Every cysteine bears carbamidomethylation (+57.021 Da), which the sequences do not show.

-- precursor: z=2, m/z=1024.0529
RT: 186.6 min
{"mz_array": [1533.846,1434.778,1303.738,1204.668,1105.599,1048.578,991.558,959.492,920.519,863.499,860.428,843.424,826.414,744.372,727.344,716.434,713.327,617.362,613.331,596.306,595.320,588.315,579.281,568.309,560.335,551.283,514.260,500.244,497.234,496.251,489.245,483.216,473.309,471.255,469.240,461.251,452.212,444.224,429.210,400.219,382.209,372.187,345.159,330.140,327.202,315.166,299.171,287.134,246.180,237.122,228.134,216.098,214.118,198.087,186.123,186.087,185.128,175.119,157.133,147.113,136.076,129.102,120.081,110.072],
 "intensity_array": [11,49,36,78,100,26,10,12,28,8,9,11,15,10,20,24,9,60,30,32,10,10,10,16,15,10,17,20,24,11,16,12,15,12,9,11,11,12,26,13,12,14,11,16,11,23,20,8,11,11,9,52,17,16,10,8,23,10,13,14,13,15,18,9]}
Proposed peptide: LANTNVMVVGGAGFVGSNLVK
Confidence: near certain, 99%
Alternatives: nothing close
PTMs: none; Formula: C90H151N25O27S; Calculated monoisotopic mass: 2046.0932 Da; Cleavages seen: 18 of 20; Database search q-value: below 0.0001; Source protein: 3-beta hydroxysteroid dehydrogenase/isomerase family protein (L490_4997, A0ABR4RFC8); Location: 6-26; Protein's organism: Bordetella bronchiseptica; Precursor neutral mass: 2046.091 Da
Peak identities:
120.081,Imm-F
129.102,y1-H2O+
147.113,y1+
157.133,a2+
185.128,b2+
186.087,internal AN
186.123,internal NV-CO
198.087,internal NT-H2O
214.118,internal NV
216.098,internal NT
228.134,internal NL
246.180,y2+
287.134,internal ANT
299.171,b3+
315.166,internal TNV
327.202,internal NLV
330.140,internal NTN
345.159,internal NVM
372.187,internal GSNL
382.209,b4-H2O+
400.219,b4+
429.210,internal NTNV
444.224,internal NVMV
473.309,y4+
496.251,b5-H2O+
497.234,b5-NH3+
514.260,b5+
560.335,y5+
595.320,b6-H2O+
596.306,b6-NH3+
613.331,b6+
617.362,y6+
716.434,y7+
727.344,b7-NH3+
744.372,b7+
826.414,b8-NH3+
863.499,y8+
920.519,y9+
991.558,y10+
1048.578,y11+
1105.599,y12+
1204.668,y13+
1303.738,y14+
1434.778,y15+
1533.846,y16+

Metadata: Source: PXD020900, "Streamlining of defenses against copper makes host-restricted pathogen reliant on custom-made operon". Species of origin: Bordetella bronchiseptica. Sample conditions: material: cells; medium: Stainer-Scholte medium. The proteins were cleaved with trypsin. Which instrument? Q Exactive.